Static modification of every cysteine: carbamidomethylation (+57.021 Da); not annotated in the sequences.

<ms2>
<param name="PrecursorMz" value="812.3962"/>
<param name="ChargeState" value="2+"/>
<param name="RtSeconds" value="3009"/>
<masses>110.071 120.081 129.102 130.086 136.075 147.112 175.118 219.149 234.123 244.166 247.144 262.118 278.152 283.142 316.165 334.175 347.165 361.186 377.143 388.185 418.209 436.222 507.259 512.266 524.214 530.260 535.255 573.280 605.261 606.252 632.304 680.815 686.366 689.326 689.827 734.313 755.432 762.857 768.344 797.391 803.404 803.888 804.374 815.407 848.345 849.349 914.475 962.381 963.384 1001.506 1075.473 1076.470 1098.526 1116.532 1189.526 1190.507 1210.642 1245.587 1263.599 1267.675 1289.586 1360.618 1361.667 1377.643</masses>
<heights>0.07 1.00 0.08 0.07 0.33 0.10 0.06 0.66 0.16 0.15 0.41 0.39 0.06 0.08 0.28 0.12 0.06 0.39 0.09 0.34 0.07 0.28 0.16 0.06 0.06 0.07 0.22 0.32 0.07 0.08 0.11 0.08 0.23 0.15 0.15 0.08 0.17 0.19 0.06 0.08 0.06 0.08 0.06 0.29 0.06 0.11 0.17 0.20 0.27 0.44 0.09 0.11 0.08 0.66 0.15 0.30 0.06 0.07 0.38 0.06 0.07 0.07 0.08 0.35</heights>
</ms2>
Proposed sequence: VFNFDSVELHGTMK
How sure: 99%
Other possibilities: n/a
Formula: C73H110N18O22S
Precursor mass error: +1.0 ppm
Matched intensity: 66%
Source protein: WD repeat-containing protein 20 (WDR20, Q8TBZ3)
Taxon: Homo sapiens
Measured neutral mass: 1622.778 Da
Peak labels: 120.081: imm. F, 219.149: a2, 1116.532: y10, 1001.506: y9, 247.144: b2, 361.186: b3, 262.118: internal-FN, 1263.599: y11, 1377.643: y12, 573.280: y5, 815.407: y7, 436.222: y4, 686.366: y6, 762.857: y13++, 914.475: y8, 234.123: internal-FN-CO, 689.326: y12++, 689.827: y12++ 13C, 632.304: y11++, 147.112: y1, 377.143: internal-NFD, 680.815: y12-NH3++, 129.102: y1-H2O, 606.252: b5-NH3, 797.391: y7-H2O, 803.888: precursor-NH3++, 1098.526: y10-H2O, 1360.618: y12-NH3, 130.086: y1-NH3, 110.071: imm. H, 418.209: y4-H2O, 1245.587: b11, 278.152: y2, 524.214: internal-FNFD

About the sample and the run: Taxon: Homo sapiens. The digesting enzyme was trypsin. Precursor fragmentation: HCD.